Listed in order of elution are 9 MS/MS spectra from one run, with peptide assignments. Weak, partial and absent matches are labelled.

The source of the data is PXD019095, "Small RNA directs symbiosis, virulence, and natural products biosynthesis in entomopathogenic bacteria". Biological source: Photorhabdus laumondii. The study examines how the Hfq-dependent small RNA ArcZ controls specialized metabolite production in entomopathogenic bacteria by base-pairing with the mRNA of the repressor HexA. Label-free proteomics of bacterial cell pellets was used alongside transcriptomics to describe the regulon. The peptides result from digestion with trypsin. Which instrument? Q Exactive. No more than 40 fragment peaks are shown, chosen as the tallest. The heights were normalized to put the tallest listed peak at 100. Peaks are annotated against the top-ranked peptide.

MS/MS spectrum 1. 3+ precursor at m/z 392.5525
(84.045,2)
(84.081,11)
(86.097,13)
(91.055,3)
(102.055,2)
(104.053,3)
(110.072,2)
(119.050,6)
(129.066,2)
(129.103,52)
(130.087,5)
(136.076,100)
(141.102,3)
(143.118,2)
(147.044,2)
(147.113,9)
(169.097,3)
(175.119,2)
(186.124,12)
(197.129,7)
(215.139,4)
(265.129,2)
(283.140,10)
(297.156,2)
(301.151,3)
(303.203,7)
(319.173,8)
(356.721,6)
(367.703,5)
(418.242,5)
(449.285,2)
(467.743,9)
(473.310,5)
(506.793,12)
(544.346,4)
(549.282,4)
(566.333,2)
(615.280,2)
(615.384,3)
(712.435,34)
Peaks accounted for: -
First choice: unknown

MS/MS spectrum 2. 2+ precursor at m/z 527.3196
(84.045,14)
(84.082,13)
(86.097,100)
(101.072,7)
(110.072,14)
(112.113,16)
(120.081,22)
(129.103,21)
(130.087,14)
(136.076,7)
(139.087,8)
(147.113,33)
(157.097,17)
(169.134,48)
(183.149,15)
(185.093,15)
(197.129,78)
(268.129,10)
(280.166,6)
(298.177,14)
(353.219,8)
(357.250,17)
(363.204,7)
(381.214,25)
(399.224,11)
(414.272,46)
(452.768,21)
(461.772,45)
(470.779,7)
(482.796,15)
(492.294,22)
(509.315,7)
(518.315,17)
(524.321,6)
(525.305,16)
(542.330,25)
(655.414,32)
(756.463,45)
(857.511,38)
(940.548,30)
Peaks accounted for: -
First choice: unidentified

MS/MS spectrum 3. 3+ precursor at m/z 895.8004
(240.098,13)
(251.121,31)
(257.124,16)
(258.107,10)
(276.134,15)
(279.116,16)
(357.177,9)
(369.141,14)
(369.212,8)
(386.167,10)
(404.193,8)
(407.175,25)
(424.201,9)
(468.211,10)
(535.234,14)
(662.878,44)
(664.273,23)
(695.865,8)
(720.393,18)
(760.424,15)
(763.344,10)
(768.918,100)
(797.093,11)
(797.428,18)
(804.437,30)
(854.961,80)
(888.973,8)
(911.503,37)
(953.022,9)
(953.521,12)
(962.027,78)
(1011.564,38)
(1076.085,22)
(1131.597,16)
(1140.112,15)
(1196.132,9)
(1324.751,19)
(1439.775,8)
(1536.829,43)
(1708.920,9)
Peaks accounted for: -
First choice: unidentified

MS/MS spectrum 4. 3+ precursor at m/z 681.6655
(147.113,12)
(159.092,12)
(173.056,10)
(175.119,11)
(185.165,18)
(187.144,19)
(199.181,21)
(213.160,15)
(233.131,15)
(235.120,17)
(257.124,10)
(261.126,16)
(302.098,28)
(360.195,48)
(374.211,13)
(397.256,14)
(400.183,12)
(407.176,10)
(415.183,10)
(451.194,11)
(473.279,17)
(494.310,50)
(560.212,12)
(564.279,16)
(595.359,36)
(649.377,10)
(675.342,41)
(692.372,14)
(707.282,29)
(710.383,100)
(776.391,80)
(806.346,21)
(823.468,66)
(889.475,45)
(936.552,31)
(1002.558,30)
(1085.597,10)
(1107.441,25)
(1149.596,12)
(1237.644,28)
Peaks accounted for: -
First choice: no reliable match
A peptide near this m/z would explain some peaks: VGDQC[+57.0215]FVNGELIDTPHIK (3+), giving y1 147.113, y3 397.256, b4 400.183, y4 494.310, b5 560.212, y5 595.359, b6 707.282, y6 710.383, b7 806.346, y7 823.468, y8 936.552

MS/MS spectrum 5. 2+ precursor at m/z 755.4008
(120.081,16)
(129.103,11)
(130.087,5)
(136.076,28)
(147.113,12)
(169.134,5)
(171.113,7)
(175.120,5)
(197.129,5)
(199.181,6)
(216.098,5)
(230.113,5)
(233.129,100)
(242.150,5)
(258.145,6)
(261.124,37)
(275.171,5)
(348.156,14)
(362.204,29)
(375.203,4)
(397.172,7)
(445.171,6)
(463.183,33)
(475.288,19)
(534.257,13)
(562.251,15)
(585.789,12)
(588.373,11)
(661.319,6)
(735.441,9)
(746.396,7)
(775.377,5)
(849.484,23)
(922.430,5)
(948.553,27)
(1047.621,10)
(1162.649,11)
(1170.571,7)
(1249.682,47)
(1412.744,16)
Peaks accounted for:
m/z 147.113: y1
m/z 275.171: y2
m/z 362.204: y3
m/z 475.288: y4
m/z 588.373: y5
m/z 735.441: y6
m/z 849.484: y7
m/z 948.553: y8
m/z 1047.621: y9
m/z 1162.649: y10
m/z 1249.682: y11
m/z 1412.744: y12
m/z 261.124: b2
m/z 348.156: b3
m/z 463.183: b4
m/z 562.251: b5
m/z 661.319: b6
m/z 922.430: b8
m/z 129.103: y1-H2O
m/z 130.087: y1-NH3
m/z 258.145: y2-NH3
m/z 445.171: b4-H2O
m/z 233.129: a2
m/z 534.257: a5
m/z 746.396: parent-H2O++
m/z 216.098: internal SQ
m/z 375.203: internal NFL
m/z 120.081: F immonium
m/z 136.076: Y immonium
First choice: PYSDVVNFLLSQK
Estimated probability: 90%
Theoretical neutral mass: 1508.7875 Da
Matched intensity: 89%
Cleavages seen: 12 of 12

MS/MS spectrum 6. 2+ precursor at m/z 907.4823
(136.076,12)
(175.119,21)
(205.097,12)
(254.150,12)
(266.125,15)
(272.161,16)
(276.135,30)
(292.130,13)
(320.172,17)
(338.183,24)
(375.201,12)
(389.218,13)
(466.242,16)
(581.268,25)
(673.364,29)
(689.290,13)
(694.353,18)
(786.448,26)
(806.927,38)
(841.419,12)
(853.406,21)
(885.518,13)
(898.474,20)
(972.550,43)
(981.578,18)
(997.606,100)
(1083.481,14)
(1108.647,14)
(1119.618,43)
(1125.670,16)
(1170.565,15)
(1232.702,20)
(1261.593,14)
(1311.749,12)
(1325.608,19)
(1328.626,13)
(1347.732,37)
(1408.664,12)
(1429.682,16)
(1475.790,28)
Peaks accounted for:
m/z 175.119: y1
m/z 375.201: y3
m/z 673.364: y6
m/z 786.448: y7
m/z 885.518: y8
m/z 972.550: y9
m/z 1119.618: y10
m/z 1232.702: y11
m/z 1347.732: y12
m/z 1475.790: y13
m/z 806.927: y14++
m/z 338.183: b3
m/z 466.242: b4
m/z 581.268: b5
m/z 694.353: b6
m/z 841.419: b7
m/z 320.172: b3-H2O
m/z 898.474: parent-NH3++
m/z 266.125: internal HQ
First choice: LSHQDLFSVLGQLAER via the M+1 peak
Estimated probability: 90%
Theoretical neutral mass: 1811.9530 Da
Matched intensity: 53%
Cleavages seen: 11 of 15

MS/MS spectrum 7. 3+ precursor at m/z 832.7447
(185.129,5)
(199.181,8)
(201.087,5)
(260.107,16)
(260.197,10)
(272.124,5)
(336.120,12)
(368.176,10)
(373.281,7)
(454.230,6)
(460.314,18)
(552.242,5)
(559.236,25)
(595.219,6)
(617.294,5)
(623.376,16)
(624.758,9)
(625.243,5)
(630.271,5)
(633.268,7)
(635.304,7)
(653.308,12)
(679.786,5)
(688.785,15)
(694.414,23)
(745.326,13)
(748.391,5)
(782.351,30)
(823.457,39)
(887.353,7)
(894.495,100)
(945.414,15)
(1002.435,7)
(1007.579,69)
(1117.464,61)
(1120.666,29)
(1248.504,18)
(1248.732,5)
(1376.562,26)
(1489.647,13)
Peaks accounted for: -
First choice: not identified

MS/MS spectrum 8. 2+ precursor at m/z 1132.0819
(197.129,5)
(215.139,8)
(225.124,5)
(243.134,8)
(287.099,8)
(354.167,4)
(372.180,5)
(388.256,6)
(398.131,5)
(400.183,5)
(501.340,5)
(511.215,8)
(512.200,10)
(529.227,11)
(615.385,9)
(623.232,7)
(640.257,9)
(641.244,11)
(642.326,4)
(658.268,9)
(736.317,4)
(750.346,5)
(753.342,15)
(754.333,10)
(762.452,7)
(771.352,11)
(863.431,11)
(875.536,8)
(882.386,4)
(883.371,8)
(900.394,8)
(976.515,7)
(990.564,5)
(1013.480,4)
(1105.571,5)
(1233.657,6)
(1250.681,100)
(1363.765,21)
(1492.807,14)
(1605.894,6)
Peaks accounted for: -
First choice: no confident match

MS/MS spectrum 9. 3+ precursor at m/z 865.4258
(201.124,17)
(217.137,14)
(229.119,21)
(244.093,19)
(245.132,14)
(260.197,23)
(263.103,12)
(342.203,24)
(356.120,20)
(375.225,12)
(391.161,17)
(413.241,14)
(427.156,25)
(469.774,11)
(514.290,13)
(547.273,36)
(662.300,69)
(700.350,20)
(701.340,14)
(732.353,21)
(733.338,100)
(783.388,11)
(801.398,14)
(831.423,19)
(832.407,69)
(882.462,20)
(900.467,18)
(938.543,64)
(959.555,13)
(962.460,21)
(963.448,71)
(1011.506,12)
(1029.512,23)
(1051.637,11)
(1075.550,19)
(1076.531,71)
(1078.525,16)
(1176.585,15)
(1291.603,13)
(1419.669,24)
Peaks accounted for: -
First choice: unidentified